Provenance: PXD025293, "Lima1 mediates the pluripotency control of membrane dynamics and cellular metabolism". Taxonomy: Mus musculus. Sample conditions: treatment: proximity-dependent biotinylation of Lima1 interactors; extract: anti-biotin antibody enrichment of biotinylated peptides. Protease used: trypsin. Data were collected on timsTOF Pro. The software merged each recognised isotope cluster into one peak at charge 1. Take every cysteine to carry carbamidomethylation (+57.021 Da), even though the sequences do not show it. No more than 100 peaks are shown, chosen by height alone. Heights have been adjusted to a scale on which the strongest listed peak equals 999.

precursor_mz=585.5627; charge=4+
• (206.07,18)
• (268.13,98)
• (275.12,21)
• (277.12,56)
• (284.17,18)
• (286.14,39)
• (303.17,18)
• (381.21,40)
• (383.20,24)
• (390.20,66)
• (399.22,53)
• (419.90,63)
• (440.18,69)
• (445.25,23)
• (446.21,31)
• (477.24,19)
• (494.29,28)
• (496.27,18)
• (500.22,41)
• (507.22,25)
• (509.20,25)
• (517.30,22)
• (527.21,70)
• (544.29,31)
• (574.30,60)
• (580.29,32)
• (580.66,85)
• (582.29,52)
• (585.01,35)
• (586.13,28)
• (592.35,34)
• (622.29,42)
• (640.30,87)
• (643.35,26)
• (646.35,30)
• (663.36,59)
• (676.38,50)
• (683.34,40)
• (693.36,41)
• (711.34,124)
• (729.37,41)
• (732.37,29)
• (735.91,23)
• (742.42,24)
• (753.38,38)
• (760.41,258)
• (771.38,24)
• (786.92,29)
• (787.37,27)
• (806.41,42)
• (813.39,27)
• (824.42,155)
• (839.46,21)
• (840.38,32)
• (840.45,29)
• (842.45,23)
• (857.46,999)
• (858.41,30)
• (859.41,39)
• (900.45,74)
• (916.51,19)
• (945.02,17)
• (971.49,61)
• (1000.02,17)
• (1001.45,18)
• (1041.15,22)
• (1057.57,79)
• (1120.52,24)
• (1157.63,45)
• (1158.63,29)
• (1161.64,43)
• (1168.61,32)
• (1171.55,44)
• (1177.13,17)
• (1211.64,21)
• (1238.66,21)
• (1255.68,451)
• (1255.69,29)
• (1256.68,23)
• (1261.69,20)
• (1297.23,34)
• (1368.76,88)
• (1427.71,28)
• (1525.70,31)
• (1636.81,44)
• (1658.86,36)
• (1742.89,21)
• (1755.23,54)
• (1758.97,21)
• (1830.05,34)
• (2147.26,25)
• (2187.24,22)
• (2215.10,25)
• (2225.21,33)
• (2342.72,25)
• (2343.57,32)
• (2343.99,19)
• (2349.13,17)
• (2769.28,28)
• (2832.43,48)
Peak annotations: y2 (284.17), y5 (663.36), y6 (760.41), y7 (857.46), y9 (1057.57), y11 (1255.68), y12 (1368.76), b5 (582.29), b6 (711.34), b7 (824.42), b8 (971.49), y7-H2O (839.46), y11-NH3 (1238.66), y12-NH3(2+) (676.38), b7-H2O (806.41), a6 (683.34), PTS-H2O internal (268.13), HH internal (275.12), FE internal (277.12), PTS internal (286.14), FEI internal (390.20), LPTS internal (399.22), YFE internal (440.18), PTSLP internal (496.27), SYFE internal (527.21), PPELH internal (574.30), y11+i (1256.68)
Top candidate: AISYFEIFLPTSLPPELHHK
Conf.: confident, 99%
Modifications: none | Calculated monoisotopic mass: 2338.2362 Da | Error: -6.2 ppm | Explained intensity: 57% | Bond coverage: 10 of 19 | Organism: Mus musculus | Precursor neutral mass: 2338.222 Da